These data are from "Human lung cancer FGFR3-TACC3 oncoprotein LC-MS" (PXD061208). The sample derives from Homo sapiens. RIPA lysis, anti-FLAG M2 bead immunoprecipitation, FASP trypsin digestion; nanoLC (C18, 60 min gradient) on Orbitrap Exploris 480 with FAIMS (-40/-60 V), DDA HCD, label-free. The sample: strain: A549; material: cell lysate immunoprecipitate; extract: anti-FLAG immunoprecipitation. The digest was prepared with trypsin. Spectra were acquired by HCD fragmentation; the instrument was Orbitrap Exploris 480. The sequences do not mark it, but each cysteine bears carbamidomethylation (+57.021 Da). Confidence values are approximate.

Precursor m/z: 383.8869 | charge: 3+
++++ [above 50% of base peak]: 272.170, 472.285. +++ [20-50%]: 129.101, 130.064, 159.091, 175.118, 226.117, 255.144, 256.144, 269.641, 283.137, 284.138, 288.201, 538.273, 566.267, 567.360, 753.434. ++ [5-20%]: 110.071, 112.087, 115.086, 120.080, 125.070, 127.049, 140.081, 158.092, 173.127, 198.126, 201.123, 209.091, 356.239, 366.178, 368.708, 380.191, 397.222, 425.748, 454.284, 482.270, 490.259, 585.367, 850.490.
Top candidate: unidentified
Neutral mass: 1148.639 Da